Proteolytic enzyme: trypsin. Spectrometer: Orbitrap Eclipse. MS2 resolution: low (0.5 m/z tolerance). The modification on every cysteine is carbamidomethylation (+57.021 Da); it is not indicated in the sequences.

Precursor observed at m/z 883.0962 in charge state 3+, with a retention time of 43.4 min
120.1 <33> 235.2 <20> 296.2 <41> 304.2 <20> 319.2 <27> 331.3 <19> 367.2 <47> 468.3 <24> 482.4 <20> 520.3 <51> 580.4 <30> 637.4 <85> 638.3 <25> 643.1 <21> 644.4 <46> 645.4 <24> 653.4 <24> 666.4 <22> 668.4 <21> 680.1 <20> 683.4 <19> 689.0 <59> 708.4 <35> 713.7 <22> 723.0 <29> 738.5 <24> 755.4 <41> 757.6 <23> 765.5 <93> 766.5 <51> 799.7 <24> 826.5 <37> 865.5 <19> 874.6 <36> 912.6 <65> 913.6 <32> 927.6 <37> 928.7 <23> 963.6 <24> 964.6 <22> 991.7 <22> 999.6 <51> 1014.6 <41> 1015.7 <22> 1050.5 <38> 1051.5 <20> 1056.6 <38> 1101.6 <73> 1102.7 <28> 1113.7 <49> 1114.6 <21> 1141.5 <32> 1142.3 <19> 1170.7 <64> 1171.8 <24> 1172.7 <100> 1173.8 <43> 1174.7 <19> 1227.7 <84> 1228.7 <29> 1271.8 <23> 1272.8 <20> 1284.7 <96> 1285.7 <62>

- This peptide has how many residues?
  It contains 28 residues.

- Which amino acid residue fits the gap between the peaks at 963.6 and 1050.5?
  It works out to 86.9, which fits serine (S) (residue mass 87.0).

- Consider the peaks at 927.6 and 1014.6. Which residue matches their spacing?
  The residue matching the gap of 87.0 is serine (S), residue mass 87.0.

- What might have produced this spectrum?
  SAHAPDSPAESPTGAVASSTASSLHVGR (99%)

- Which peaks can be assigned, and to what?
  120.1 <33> [?] 235.2 <20> [?] 296.2 <41> [b3] 304.2 <20> [?] 319.2 <27> [?] 331.3 <19> [y3] 367.2 <47> [b4] 468.3 <24> [y4] 482.4 <20> [b10^2] 520.3 <51> [?] 580.4 <30> [?] 637.4 <85> [?] 638.3 <25> [?] 643.1 <21> [?] 644.4 <46> [b14-H2O^2] 645.4 <24> [?] 653.4 <24> [b14^2] 666.4 <22> [b7] 668.4 <21> [y6] 680.1 <20> [b15-H2O^2] 683.4 <19> [?] 689.0 <59> [b15^2] 708.4 <35> [?] 713.7 <22> [?] 723.0 <29> [?] 738.5 <24> [b16^2] 755.4 <41> [y7] 757.6 <23> [?] 765.5 <93> [?] 766.5 <51> [?] 799.7 <24> [y17^2] 826.5 <37> [y8] 865.5 <19> [?] 874.6 <36> [?] 912.6 <65> [?] 913.6 <32> [?] 927.6 <37> [y9] 928.7 <23> [y9 isotope] 963.6 <24> [b10] 964.6 <22> [?] 991.7 <22> [y21^2] 999.6 <51> [?] 1014.6 <41> [y10] 1015.7 <22> [y10 isotope] 1050.5 <38> [b11] 1051.5 <20> [b11 isotope] 1056.6 <38> [?] 1101.6 <73> [y11] 1102.7 <28> [y11 isotope] 1113.7 <49> [?] 1114.6 <21> [?] 1141.5 <32> [y24^2] 1142.3 <19> [?] 1170.7 <64> [?] 1171.8 <24> [?] 1172.7 <100> [y12] 1173.8 <43> [y12 isotope] 1174.7 <19> [?] 1227.7 <84> [?] 1228.7 <29> [?] 1271.8 <23> [y13] 1272.8 <20> [y13 isotope] 1284.7 <96> [?] 1285.7 <62> [?]

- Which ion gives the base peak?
  m/z 1172.7 is due to y12, that is, the last 12 residues (ASSTASSLHVGR), charge 1+.

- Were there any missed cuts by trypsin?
  Zero missed sites.